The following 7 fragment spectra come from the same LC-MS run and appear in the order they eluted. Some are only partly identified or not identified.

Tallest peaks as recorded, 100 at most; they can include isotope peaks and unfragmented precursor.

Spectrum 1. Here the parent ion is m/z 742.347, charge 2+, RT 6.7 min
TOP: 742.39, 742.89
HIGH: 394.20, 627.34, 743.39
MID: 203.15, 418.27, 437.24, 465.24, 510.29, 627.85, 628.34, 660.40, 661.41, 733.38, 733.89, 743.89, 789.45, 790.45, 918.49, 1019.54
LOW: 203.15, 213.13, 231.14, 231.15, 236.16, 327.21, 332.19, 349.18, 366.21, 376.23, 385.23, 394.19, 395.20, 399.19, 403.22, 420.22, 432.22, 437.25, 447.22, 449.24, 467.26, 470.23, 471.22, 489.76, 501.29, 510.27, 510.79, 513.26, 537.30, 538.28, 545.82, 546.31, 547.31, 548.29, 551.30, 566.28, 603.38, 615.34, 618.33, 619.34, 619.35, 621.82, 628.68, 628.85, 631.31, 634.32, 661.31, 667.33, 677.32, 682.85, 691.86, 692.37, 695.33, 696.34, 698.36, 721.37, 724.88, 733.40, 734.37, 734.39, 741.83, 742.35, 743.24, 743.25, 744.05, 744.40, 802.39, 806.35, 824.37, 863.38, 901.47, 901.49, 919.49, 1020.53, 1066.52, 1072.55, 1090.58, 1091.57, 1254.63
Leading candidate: TEYATEEGK(+57.02)EAAK
Probability correct: 0.75
Peak annotations: 394.20 b3, 627.34 y11++, 660.40 y6, 789.45 y7, 1019.54 y9, 465.24 b4, 790.45 y7 M+1, 733.38 p-H2O++, 510.29 y9++, 203.15 a2, 418.27 y4, 918.49 y8, 437.24 a4, 919.49 y8 M+1, 566.28 b5, 691.86 y12++, 538.28 a5, 1020.53 y9 M+1, 366.21 a3, 824.37 b7, 231.14 b2, 213.13 b2-H2O, 863.38 b8-H2O, 677.32 b6-H2O, 901.49 y8-NH3, 603.38 y5, 545.82 y10++, 1090.58 y10, 548.29 b5-H2O, 1066.52 b9, 695.33 b6, 376.23 b3-H2O, 806.35 b7-H2O, 1072.55 y10-H2O, 667.33 a6, 661.31 y6 M+1, 447.22 b4-H2O

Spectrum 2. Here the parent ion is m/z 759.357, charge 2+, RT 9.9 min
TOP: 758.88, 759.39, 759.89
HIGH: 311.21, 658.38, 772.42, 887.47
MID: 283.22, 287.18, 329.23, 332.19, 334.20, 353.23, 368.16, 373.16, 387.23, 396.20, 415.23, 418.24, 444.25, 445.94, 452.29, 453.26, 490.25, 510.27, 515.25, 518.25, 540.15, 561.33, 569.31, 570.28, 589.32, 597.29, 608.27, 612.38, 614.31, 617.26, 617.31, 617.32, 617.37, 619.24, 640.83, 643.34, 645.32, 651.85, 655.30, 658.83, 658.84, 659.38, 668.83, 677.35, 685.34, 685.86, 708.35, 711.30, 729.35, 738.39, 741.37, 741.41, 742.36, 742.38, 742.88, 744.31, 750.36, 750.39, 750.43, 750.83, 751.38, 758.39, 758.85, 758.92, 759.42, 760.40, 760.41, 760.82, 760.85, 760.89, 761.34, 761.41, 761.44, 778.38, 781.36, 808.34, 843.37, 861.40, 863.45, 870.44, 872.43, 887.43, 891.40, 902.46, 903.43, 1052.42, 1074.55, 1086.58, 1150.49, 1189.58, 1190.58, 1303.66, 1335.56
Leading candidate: NTIDSTNNPDDIAK
Probability correct: 0.99
Theoretical neutral mass: 1516.7005 Da | Cleavages seen: 6 of 13 | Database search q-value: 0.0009 | Protein's organism: Saccharomyces cerevisiae | Order taken from the database: N1-T2, S5-N7, D10-K14
Peak annotations: 658.38 y6, 772.42 y7, 311.21 b3-H2O, 444.25 b4, 1189.58 y11, 750.39 p-H2O++, 329.23 b3, 614.31 b6-H2O, 561.33 y5, 1190.58 y11 M+1, 1074.55 y10, 843.37 b8-NH3, 729.35 b7-NH3, 651.85 y12++

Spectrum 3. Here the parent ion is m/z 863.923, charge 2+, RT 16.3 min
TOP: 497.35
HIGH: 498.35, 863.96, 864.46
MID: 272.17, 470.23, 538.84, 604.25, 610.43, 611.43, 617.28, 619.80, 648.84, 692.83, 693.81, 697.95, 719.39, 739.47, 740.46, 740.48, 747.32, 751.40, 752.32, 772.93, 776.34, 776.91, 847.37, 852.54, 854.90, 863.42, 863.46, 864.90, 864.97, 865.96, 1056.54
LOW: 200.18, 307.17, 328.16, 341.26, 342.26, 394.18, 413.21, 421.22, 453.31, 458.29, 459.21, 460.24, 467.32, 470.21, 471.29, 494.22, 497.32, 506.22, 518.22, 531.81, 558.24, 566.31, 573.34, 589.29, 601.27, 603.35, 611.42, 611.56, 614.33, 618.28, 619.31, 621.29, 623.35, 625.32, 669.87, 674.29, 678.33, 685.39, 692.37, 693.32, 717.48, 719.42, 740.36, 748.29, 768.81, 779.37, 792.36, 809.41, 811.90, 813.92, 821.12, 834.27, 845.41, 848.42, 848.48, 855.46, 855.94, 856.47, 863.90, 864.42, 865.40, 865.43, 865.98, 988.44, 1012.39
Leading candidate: GVDSEEEEIELPPGVK
Probability correct: 0.45
Peak annotations: 497.35 y5, 498.35 y5 M+1, 739.47 y7, 610.43 y6, 847.37 a8, 617.28 b6, 852.54 y8, 470.23 b5-H2O, 272.17 b3, 740.36 y7 M+1, 988.44 b9, 589.29 a6, 341.26 b4-H2O, 618.28 b6 M+1, 611.42 y6 M+1

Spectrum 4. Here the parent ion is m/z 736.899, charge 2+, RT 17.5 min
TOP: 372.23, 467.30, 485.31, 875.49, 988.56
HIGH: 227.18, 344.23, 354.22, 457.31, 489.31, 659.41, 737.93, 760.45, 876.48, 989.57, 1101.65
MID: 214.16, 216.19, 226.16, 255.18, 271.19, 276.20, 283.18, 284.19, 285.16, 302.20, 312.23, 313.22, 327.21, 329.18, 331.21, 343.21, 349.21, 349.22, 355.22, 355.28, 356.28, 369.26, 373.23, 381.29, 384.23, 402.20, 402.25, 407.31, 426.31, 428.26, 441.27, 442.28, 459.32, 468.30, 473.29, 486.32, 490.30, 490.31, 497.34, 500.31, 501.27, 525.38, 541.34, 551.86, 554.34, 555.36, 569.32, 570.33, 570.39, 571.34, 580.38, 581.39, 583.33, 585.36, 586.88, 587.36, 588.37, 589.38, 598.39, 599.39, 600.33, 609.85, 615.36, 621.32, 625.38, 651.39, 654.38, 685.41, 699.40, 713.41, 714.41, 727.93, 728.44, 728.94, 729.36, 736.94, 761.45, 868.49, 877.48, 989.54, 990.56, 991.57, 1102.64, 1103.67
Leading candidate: TAAGALLDTAVNVEK
Probability correct: 0.99
Theoretical neutral mass: 1471.7882 Da | Cleavages seen: 10 of 14 | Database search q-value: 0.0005 | Protein's organism: Saccharomyces cerevisiae | Order taken from the database: T1-A3, N12-V13, E14-K15
Peak annotations: 485.31 b6, 988.56 y9, 875.49 y8, 467.30 b6-H2O, 372.23 b5, 489.31 y4, 876.48 y8 M+1, 1101.65 y10, 354.22 b5-H2O, 760.45 y7, 659.41 y6, 457.31 a6, 344.23 a5, 727.93 p-H2O++, 761.45 y7 M+1, 276.20 y2, 713.41 b8, 486.32 b6 M+1, 588.37 y5, 580.38 b7-H2O, 571.34 y5-NH3, 468.30 b6-H2O M+1, 283.18 b4-H2O, 226.16 b3-H2O, 490.30 y4 M+1, 1102.64 y10 M+1, 581.39 b7-H2O M+1, 570.39 y5-H2O or a7, 598.39 b7, 586.88 y11++, 989.54 y9 M+1, 615.36 y12++, 685.41 a8, 216.19 a3, 589.38 y5 M+1, 868.49 b10-NH3, 373.23 b5 M+1

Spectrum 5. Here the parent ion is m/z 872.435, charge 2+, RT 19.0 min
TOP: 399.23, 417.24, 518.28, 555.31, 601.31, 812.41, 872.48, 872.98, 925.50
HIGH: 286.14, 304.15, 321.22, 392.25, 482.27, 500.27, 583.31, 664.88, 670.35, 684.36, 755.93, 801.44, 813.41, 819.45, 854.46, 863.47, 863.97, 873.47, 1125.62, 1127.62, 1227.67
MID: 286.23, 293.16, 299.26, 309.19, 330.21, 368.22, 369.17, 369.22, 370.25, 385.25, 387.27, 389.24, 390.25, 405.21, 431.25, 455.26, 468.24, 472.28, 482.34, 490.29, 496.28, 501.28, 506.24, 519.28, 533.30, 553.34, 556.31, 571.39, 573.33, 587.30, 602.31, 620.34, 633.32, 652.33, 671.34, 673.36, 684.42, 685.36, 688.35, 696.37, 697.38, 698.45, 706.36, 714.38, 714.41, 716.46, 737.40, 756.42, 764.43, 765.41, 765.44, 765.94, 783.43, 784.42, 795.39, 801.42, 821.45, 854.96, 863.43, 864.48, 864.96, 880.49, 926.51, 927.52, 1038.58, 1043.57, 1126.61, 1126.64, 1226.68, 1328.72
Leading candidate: SESLTTSLIQEYASSK
Probability correct: 0.99
Theoretical neutral mass: 1742.8574 Da | Cleavages seen: 12 of 15 | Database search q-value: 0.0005 | Protein's organism: Saccharomyces cerevisiae | Order taken from the database: S1-E2, S14-K16
Peak annotations: 812.41 y7, 417.24 b4, 518.28 b5, 555.31 y5, 601.31 b6-H2O, 399.23 b4-H2O, 925.50 y8, 863.47 p-H2O++, 392.25 y4, 684.36 y6, 304.15 b3, 286.14 b3-H2O, 801.44 b8-H2O, 1125.62 y10, 813.41 y7 M+1, 500.27 b5-H2O, 321.22 y3, 819.45 b8, 389.24 a4, 926.51 y8 M+1, 1043.57 b10-NH3, 490.29 a5, 1038.58 y9, 688.35 b7-H2O, 602.31 b6-H2O M+1, 556.31 y5 M+1, 706.36 b7, 795.39 y7-NH3, 501.28 b5-H2O M+1, 1126.61 y10 M+1, 1226.68 y11, 519.28 b5 M+1, 764.43 y14++

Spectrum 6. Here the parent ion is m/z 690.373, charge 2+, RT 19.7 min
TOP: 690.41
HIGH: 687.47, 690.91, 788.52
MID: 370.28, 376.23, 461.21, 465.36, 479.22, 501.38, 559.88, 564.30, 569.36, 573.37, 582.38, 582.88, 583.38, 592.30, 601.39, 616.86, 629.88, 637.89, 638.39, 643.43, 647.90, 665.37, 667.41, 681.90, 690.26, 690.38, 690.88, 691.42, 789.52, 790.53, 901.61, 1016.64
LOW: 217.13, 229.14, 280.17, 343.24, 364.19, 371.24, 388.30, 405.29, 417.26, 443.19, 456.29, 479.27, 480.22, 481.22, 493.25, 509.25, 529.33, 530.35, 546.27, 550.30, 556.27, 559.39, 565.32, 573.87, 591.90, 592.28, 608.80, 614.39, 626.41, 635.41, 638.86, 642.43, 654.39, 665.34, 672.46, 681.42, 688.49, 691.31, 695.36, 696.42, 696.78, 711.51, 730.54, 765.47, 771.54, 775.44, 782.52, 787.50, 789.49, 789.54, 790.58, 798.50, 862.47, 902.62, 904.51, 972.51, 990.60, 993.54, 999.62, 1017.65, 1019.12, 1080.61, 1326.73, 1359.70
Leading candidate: SEFDLTK(+58.01)LQLK
Probability correct: 0.75
Peak annotations: 788.52 y6, 687.47 y5, 582.38 y9++, 501.38 y4, 901.61 y7, 564.30 a5, 461.21 b4-H2O, 479.22 b4, 1016.64 y8, 592.30 b5, 370.28 y3-H2O, 665.37 a6, 902.62 y7 M+1, 681.42 p-H2O++, 217.13 b2, 789.49 y6 M+1, 364.19 b3, 388.30 y3, 688.49 y5 M+1, 771.54 y6-NH3, 1017.65 y8 M+1, 999.62 y8-NH3, 862.47 b7-NH3

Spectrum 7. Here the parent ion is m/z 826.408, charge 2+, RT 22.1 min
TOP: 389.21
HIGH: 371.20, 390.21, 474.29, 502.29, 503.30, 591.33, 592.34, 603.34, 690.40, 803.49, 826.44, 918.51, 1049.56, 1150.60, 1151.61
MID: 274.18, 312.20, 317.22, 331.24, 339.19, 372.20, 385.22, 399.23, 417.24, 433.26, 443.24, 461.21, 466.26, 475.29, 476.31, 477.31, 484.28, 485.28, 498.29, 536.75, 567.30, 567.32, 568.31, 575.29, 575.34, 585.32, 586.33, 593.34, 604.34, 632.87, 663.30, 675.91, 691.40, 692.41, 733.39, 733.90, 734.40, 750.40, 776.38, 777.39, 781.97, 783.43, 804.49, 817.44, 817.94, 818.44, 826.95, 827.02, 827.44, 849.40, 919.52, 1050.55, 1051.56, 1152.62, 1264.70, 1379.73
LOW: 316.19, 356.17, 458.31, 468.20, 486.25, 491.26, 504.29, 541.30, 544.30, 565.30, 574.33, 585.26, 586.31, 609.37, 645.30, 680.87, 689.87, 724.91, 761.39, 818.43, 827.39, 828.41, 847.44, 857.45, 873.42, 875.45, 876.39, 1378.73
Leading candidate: SVSDITMDLVDSELK
Probability correct: 0.99
Theoretical neutral mass: 1650.8022 Da | Cleavages seen: 9 of 14 | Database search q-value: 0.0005 | Protein's organism: Saccharomyces cerevisiae | Order taken from the database: S1-V2, D4-I5, S12-K15
Peak annotations: 389.21 b4 or y3, 502.29 b5, 918.51 y8, 1150.60 y10, 591.33 y5, 603.34 b6, 1049.56 y9, 690.40 y6, 474.29 a5, 803.49 y7, 1151.61 y10 M+1, 371.20 b4-H2O, 919.52 y8 M+1, 849.40 b8, 484.28 b5-H2O, 476.31 y4, 691.40 y6 M+1, 804.49 y7 M+1, 585.32 b6-H2O, 734.40 b7, 817.44 p-H2O++, 274.18 b3, 1050.55 y9 M+1, 575.34 a6, 604.34 b6 M+1, 733.39 y13++, 477.31 y4 M+1, 1378.73 y12, 689.87 y12++, 458.31 y4-H2O, 574.33 y5-NH3

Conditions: organism=Saccharomyces cerevisiae. Sample details: strain: BY4741; material: isolated vacuoles; genotype: vps35 deletion; time: stationary phase. For digestion, trypsin was used. Fragment m/z values are accurate only to about 0.5.